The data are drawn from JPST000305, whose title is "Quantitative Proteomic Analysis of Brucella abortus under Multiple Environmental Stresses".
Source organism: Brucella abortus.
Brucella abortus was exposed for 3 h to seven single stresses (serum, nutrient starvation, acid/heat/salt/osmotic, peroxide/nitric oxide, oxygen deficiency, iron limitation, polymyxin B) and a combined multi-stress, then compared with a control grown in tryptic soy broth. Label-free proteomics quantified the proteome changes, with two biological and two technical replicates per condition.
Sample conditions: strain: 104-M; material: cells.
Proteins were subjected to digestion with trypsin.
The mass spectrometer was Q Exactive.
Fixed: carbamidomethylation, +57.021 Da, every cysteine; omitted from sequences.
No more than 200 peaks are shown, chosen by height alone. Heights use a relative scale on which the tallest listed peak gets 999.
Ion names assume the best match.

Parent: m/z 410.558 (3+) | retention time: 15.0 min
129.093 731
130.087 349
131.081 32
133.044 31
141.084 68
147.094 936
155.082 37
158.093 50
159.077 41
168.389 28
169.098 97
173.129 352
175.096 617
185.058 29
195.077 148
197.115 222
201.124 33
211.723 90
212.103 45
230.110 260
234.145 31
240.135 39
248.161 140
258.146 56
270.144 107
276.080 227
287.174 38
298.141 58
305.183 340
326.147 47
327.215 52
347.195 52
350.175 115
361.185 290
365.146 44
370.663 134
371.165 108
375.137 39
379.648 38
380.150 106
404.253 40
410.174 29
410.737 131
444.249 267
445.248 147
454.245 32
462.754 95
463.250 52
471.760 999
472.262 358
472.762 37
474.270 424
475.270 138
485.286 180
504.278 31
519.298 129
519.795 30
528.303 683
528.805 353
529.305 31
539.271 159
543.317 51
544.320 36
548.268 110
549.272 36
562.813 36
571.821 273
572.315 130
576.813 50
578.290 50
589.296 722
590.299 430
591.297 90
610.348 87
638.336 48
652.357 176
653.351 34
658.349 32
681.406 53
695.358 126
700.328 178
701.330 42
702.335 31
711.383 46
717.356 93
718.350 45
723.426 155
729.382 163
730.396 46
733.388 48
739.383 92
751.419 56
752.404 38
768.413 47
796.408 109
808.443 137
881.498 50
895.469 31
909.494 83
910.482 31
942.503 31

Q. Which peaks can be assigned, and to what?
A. 248.161 is y2 +TK | 305.183 is y3 +G | 404.253 is y4 +V | 729.382 is y7 +PNN | 942.503 is y9 +GR | 471.760 is y9(2+) | 528.303 is y10(2+) +I | 571.821 is y11(2+) +S | 463.250 is b9(2+) | 130.087 is y1-NH3 | 287.174 is y3-H2O | 711.383 is y7-H2O | 462.754 is y9-H2O(2+) | 519.298 is y10-H2O(2+) | 562.813 is y11-H2O(2+) | 270.144 is b3-H2O | 695.358 is b7-NH3 | 454.245 is b9-H2O(2+) | 240.135 is int. SIG-H2O | 258.146 is int. SIG | 326.147 is int. PNN | 327.215 is int. IGR | 472.262 is y9(2+) iso1 | 472.762 is y9(2+) iso2 | 519.795 is y10-H2O(2+) iso1 | 528.805 is y10(2+) iso1 | 529.305 is y10(2+) iso2

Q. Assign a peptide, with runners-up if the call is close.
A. SSIGRPNNVGTK [firm, 99%]

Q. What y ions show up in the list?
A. y2, y3, y4, y7, y9, y10 and y11.

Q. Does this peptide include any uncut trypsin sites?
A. Missed sites: 0.

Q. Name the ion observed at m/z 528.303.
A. For m/z 528.303, the assignment is y10(2+): the last 10 residues (IGRPNNVGTK), charge 2+.

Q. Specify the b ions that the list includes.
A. b9.